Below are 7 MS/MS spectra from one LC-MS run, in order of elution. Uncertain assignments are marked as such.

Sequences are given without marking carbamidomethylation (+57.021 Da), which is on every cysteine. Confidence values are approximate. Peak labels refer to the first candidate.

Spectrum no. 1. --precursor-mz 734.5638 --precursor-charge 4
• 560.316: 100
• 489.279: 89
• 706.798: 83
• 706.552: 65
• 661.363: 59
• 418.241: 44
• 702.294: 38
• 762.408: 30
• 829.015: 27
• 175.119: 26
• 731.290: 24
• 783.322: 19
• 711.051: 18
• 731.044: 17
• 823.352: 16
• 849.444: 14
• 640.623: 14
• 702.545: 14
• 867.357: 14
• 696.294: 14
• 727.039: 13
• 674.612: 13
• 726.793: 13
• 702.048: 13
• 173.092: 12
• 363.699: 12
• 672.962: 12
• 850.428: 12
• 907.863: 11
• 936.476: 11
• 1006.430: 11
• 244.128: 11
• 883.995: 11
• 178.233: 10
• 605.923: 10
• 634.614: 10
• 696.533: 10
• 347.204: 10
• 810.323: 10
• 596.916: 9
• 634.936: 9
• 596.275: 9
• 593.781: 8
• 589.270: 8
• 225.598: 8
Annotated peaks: none
ID: unassigned
Precursor neutral mass: 2934.226 Da

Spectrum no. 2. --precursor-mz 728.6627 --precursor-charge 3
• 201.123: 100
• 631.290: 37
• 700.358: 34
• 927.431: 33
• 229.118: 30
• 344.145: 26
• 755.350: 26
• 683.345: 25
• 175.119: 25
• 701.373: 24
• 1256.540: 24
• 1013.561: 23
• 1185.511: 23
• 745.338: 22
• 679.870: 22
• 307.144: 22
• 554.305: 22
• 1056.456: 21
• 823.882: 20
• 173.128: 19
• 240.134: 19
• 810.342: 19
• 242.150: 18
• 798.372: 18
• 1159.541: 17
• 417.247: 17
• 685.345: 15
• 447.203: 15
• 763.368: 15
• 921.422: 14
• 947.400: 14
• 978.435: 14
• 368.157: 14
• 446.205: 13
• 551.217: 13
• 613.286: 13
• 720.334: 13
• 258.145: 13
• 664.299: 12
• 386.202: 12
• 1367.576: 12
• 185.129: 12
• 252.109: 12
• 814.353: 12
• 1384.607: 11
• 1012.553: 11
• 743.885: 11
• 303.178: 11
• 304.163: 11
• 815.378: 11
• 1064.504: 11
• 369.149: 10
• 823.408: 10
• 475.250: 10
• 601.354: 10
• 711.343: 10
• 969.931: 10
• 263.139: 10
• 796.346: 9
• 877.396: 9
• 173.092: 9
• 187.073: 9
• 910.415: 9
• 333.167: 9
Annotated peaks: 175.119 -> y1, 304.163 -> y2, 417.247 -> y3, 554.305 -> y4, 683.345 -> y5, 798.372 -> y6, 927.431 -> y7, 1056.456 -> y8, 1185.511 -> y9, 1256.540 -> y10, 1384.607 -> y11, 978.435 -> y16 2+, 229.118 -> b2, 344.145 -> b3, 333.167 -> y5-H2O 2+, 1367.576 -> y11-NH3, 969.931 -> y16-NH3 2+, 910.415 -> b8-H2O, 201.123 -> a2, 386.202 -> int(QEK)
ID: DLDAQEKQAEEEDEHLER
How sure: very strong, 99%
Other candidates: -
Formula: C88H138N26O39 | Protein match: EH domain-binding protein 1 (Ehbp1, Q69ZW3) | Precursor neutral mass: 2182.966 Da | Order not fixed by the main ion series: D1-L2, A4-K7

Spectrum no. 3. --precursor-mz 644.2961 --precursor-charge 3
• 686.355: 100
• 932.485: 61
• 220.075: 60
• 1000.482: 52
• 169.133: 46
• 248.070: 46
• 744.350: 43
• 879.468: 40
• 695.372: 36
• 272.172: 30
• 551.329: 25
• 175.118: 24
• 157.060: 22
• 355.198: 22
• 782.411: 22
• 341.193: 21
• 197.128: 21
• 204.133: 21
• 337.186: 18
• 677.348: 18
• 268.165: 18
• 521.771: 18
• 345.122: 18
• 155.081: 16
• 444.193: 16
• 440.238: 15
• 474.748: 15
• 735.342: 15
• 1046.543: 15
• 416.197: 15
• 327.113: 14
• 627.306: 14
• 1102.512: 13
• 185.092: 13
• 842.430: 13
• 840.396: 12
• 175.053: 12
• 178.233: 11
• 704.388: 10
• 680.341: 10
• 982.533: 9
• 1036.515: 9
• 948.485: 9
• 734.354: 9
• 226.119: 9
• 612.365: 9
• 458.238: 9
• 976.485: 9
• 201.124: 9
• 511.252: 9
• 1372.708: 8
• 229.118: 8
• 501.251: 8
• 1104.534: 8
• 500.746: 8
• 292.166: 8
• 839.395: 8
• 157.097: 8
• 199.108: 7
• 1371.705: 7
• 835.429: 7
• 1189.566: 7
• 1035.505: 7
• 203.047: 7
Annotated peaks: 204.133 -> y2, 341.193 -> y3, 551.329 -> y5, 782.411 -> y8, 879.468 -> y9, 440.238 -> y9 2+, 744.350 -> y15 2+, 248.070 -> b2, 345.122 -> b3, 444.193 -> b4, 948.485 -> y10-H3PO4, 474.748 -> y10-H3PO4 2+, 735.342 -> y15-H2O 2+, 327.113 -> b3-H2O, 220.075 -> a2, 416.197 -> a4, 268.165 -> int(PGL), 355.198 -> int(PGLS)
ID: CSPVPGLSSS[Phospho]PSGSPLHGK
How sure: strong, 95%
Other candidates: -
Formula: C78H128N23O30PS | Protein match: BCAS3 microtubule associated cell migration factor (Bcas3, Q8CCN5) | Precursor neutral mass: 1929.866 Da | Order not fixed by the main ion series: C1-S2, P5-S10, S12-S14, P15-L16, G18-K19

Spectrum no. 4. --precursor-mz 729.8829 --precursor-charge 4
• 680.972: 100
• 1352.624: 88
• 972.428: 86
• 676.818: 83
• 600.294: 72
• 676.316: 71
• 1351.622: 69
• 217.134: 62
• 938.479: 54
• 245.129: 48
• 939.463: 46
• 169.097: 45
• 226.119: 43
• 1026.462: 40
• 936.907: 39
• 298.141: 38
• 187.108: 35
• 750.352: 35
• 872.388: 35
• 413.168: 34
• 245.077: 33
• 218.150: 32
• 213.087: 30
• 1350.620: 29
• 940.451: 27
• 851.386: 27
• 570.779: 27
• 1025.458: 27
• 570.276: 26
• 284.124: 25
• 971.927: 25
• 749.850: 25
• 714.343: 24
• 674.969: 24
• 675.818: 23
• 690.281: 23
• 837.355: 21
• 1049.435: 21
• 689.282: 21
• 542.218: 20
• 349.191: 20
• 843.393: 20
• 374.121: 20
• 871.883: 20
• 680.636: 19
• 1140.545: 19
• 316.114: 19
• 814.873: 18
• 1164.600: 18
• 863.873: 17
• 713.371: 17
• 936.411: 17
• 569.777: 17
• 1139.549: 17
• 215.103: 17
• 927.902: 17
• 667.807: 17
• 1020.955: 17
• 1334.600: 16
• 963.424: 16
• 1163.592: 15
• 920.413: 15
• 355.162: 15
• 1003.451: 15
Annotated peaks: 600.294 -> y5, 713.371 -> y6, 938.479 -> y8, 1163.592 -> y10, 215.103 -> b2, 284.124 -> b3-H2O, 355.162 -> b4-H2O, 187.108 -> a2, 1164.600 -> y10 iso1
ID: DVSAPPPVSKPPAPTQPSPQPQIPCPAR
How sure: weak, 60%
Other candidates: -
Precursor neutral mass: 2915.502 Da
Likely co-fragmented peptide: FPAEDEFPDLSSHNNHMAK, charge 3, m/z 729.33; its peaks: 218.150 -> y2, 245.129 -> b2, 349.191 -> y3, 851.386 -> y7, 1025.458 -> y9, 1350.620 -> y12

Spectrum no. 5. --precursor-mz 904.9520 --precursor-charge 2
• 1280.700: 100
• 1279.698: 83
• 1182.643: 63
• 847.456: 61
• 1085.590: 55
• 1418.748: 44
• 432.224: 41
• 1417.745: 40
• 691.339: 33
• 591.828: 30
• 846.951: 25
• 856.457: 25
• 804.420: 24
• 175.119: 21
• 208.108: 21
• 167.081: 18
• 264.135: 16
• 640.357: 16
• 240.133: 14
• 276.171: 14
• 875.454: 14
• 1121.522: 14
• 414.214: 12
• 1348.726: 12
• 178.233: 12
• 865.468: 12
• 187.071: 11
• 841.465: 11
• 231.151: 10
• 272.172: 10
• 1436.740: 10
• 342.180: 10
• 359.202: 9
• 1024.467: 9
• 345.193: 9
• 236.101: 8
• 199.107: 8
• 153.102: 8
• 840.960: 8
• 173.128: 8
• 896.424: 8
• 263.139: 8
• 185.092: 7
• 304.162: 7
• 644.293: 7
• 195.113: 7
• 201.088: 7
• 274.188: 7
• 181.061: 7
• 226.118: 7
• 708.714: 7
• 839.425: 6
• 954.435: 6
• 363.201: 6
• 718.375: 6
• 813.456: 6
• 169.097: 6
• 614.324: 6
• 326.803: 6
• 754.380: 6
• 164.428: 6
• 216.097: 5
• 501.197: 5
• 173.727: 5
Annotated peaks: 175.119 -> y1, 359.202 -> y3, 691.339 -> y7, 804.420 -> y8, 875.454 -> y9, 1085.590 -> y11, 1182.643 -> y12, 591.828 -> y12 2+, 1279.698 -> y13, 640.357 -> y13 2+, 276.171 -> b2, 363.201 -> b3, 342.180 -> y3-NH3, 1348.726 -> y14-H3PO4, 718.375 -> y15-H3PO4 2+, 345.193 -> b3-H2O, 432.224 -> b4-H3PO4, 896.424 -> p-NH3 2+, 167.081 -> int(SP-H2O), 185.092 -> int(SP), 195.113 -> int(PP), 1280.700 -> y13 iso1
ID: KFSS[Phospho]PPPLAIGTSSPSR
How sure: very strong, 98%
Other candidates: -
Formula: C77H126N21O27P | Protein match: Ras-specific guanine nucleotide-releasing factor 1 (Rasgrf1, P27671) | Precursor neutral mass: 1807.889 Da | Order not fixed by the main ion series: K1-F2, P7-L8, G11-S14, P15-S16

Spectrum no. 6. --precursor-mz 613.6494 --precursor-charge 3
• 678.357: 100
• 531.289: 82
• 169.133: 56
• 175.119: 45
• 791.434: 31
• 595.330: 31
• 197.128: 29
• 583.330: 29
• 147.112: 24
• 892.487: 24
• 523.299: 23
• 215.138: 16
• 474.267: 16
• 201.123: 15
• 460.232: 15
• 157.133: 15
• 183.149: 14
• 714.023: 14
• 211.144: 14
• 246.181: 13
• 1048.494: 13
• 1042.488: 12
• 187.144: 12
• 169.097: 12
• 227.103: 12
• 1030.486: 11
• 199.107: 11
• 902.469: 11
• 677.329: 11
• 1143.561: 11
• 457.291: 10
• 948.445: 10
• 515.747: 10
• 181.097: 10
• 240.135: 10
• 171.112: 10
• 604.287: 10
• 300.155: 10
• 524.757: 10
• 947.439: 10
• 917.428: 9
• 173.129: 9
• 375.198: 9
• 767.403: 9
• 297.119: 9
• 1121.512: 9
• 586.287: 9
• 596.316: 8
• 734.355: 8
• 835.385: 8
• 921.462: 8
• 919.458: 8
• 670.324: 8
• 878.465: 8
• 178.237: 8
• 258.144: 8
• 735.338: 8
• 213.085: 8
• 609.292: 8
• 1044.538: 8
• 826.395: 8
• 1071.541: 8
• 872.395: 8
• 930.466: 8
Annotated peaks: 175.119 -> y1, 375.198 -> y3, 474.267 -> y4, 531.289 -> y5, 678.357 -> y6, 791.434 -> y7, 892.487 -> y8, 947.439 -> b8, 1048.494 -> b9, 524.757 -> b9 2+, 1030.486 -> b9-H2O, 515.747 -> b9-H2O 2+, 1143.561 -> b10-H2O, 919.458 -> a8, 300.155 -> int(VAE), 948.445 -> b8 iso1
ID: MKKEDDSLTIFGVAER
How sure: strong, 90%
Other candidates: -
Formula: C79H131N21O27S | Protein match: Neurofascin (Nfasc, Q810U3) | Precursor neutral mass: 1837.926 Da | Order not fixed by the main ion series: M1-L8, A14-E15

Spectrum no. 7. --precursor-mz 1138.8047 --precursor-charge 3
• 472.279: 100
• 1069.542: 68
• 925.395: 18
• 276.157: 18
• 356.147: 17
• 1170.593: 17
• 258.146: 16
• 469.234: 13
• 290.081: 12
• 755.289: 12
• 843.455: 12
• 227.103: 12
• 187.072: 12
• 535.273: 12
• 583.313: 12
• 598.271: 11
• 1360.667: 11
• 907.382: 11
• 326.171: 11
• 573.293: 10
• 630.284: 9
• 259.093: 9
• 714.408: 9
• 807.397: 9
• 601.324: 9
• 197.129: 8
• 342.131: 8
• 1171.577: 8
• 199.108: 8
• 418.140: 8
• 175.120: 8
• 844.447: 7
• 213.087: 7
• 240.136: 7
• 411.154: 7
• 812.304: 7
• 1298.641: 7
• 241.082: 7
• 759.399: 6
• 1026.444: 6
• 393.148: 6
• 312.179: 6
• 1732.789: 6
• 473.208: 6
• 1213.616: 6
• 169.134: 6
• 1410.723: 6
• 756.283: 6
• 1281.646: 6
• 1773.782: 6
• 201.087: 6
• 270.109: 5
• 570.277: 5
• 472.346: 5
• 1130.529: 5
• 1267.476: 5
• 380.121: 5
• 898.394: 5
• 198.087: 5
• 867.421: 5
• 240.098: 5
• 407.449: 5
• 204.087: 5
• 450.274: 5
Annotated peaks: 276.157 -> y2, 472.279 -> y4, 601.324 -> y5, 714.408 -> y6, 843.455 -> y7, 1069.542 -> y9, 535.273 -> y9 2+, 1170.593 -> y10, 1298.641 -> y11, 1773.782 -> y15, 258.146 -> y2-H2O, 583.313 -> y5-H2O, 1281.646 -> y11-NH3, 198.087 -> b3-H2O, 755.289 -> b8-H3PO4, 812.304 -> b9-H3PO4, 925.395 -> b10-H3PO4, 1026.444 -> b11-H3PO4, 169.134 -> int(PV-CO), 187.072 -> int(EG), 197.129 -> int(PV), 199.108 -> int(TP), 201.087 -> int(AE), 213.087 -> int(PD), 227.103 -> int(PE), 241.082 -> int(EE-H2O), 259.093 -> int(EE), 290.081 -> int(EC), 326.171 -> int(EPV), 342.131 -> int(PDE), 356.147 -> int(PEE), 418.140 -> int(CEQ), 469.234 -> int(PEEL), 598.271 -> int(PEELE)
ID: GSAES[Phospho]PDEGITTTEGEGECEQTPEELEPVEK
How sure: moderate, 75%
Other candidates: GS[Phospho]AESPDEGITTTEGEGECEQTPEELEPVEK, very weak, 10%
These differ only in where the modification sits.
Protein match: Microtubule-associated protein 1B (Map1b, P14873) | Precursor neutral mass: 3413.392 Da

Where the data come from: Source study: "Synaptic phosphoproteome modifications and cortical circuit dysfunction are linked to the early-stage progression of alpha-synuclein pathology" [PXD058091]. Sample source (organism): Mus musculus. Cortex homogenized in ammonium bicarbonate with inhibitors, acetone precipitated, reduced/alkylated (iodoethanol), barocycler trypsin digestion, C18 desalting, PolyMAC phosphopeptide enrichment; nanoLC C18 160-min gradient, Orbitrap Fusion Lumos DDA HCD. Recorded for this sample: strain: C57; material: sensorimotor cortex homogenate; treatment: alpha-synuclein preformed fibrils; time: 3 months post-injection; extract: phosphopeptide enrichment (PolyMAC). The digesting enzyme was trypsin. Tandem mass spectra were obtained on Orbitrap Fusion Lumos by means of HCD fragmentation.